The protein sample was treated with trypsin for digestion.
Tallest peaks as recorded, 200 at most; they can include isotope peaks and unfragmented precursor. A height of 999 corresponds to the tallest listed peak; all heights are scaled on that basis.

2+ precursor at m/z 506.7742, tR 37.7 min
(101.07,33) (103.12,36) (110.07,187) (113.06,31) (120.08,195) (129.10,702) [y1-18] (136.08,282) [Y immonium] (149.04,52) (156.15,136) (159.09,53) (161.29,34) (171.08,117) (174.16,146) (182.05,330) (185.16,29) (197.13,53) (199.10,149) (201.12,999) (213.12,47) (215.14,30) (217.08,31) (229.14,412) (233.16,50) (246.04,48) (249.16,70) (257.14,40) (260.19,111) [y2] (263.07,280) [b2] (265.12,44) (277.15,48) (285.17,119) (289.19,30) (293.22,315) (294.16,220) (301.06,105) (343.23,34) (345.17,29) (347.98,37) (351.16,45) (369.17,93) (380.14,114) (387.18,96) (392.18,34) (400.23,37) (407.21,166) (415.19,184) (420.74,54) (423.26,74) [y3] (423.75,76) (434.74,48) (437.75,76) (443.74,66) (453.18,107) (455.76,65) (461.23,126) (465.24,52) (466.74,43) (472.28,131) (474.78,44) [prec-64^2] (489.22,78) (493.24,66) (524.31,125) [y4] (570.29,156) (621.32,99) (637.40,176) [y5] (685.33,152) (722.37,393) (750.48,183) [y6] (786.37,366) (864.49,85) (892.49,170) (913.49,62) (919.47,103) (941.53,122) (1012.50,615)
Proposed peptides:
1. DM[+15.9949]ILTYIK [low]
2. DM[+15.9949]LLTYIK [low]
Precursor neutral mass: 1011.534 Da